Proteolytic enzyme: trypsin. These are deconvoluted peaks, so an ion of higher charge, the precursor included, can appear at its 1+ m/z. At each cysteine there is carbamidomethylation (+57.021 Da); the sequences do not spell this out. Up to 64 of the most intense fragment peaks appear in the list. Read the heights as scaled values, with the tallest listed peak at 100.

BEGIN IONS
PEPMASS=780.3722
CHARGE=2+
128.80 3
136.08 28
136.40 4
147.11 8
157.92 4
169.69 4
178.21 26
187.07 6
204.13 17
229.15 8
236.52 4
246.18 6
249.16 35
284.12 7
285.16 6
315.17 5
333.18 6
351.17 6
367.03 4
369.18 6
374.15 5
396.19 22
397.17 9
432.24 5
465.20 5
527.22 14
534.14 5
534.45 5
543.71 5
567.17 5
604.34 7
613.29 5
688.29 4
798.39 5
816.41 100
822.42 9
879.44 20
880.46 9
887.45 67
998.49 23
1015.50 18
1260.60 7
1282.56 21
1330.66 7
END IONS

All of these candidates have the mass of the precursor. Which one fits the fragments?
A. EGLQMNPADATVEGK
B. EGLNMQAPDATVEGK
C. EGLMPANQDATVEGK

Candidate B: EGLNMQAPDATVEGK.

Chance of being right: 0.99
Peak labels:
- 147.11: y1
- 187.07: b2
- 204.13: y2
- 284.12: internal-APD
- 285.16: internal-GLN
- 333.18: y3
- 374.15: internal-NMQ
- 396.19: b4-18
- 397.17: b4-17
- 432.24: y4
- 527.22: b5-18
- 604.34: y6
- 798.39: y8-18
- 816.41: y8
- 887.45: y9
- 998.49: y10-17
- 1015.50: y10
- 1260.60: y12